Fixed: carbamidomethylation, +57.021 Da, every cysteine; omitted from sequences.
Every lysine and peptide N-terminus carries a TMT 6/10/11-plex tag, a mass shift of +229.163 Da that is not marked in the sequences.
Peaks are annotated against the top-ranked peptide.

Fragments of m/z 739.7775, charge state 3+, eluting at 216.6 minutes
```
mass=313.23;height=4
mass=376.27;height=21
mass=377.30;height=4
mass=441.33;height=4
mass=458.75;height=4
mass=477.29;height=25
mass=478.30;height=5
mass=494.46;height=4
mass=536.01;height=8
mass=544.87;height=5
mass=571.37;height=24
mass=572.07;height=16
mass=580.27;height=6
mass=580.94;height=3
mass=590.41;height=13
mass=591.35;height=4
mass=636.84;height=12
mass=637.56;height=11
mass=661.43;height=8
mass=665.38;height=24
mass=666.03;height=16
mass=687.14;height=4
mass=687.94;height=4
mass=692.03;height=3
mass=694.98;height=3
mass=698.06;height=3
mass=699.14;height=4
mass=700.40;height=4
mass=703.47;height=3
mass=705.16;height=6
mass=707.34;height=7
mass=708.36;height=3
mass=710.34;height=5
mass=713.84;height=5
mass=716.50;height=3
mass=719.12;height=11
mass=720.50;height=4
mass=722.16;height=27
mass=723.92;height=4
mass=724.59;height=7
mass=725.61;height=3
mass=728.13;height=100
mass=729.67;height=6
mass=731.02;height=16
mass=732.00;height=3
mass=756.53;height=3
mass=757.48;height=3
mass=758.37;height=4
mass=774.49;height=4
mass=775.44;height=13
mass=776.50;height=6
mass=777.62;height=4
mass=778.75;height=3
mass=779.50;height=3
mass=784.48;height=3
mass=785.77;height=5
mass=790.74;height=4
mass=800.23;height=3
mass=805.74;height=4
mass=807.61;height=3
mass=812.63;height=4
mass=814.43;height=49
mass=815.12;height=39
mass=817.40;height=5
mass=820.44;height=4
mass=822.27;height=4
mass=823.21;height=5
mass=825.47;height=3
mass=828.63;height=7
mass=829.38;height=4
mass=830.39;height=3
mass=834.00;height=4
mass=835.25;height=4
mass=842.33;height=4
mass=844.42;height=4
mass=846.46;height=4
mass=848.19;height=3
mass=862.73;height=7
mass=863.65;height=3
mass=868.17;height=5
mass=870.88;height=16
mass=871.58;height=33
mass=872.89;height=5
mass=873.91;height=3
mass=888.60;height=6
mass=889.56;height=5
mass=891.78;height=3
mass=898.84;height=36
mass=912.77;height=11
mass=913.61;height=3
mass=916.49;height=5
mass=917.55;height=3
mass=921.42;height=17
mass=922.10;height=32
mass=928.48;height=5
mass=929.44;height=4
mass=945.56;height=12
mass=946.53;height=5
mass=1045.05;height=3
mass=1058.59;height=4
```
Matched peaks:
| m/z | ion |
|---|---|
| 376.27 | y1+ +K |
| 477.29 | y2+ +T |
| 590.41 | y3+ +L |
| 661.43 | y4+ +A |
| 775.44 | y5+ +N |
| 945.56 | y7+ +GL |
| 1058.59 | y8+ +L |
| 817.40 | b7+ |
| 916.49 | b8+ +V |
| 636.84 | b12++ |
| 665.38 | b13++ +G |
| 722.16 | b14++ +L |
| 814.43 | b16++ +NA |
| 870.88 | b17++ +L |
| 921.42 | b18++ +T |
| 536.01 | b10-H2O++ |
| 571.37 | b11-H2O++ |
| 912.77 | b18-H2O++ |
| 377.30 | y1+ isotope |
| 478.30 | y2+ isotope |
| 591.35 | y3+ isotope |
| 776.50 | y5+ isotope |
| 917.55 | b8+ isotope |
| 946.53 | y7+ isotope |
Best candidate: VSATTGAVATALGLNALTK (confidence 99%)
Formula: C92[13C]8H175N23[15N]2O30
Mass error: -1.8 ppm
Bonds covered: 10 of 18
Protein match: Sideroflexin-1 (Sfxn1, Q63965)
Position in protein: 152-170
Measured neutral mass: 2216.311 Da
Order taken from the database: V1-A7, A9-A11

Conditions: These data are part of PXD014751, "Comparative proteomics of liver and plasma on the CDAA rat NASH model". Organism: Rattus norvegicus. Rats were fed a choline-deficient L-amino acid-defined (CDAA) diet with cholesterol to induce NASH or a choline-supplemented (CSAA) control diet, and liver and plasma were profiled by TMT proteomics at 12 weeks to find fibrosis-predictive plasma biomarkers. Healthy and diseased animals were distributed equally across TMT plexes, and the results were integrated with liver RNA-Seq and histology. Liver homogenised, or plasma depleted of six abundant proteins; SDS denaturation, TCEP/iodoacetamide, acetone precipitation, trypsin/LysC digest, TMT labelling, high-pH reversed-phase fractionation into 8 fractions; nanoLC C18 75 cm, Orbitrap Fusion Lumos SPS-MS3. Recorded for this sample: strain: Han Wistar (RjHan:WI); time: 12 weeks on diet; diet: CDAA and CSAA animals mixed in one TMT plex. The enzyme used for digestion was trypsin. These are CID spectra acquired on Orbitrap Fusion Lumos. Fragment tolerance: 0.5 m/z.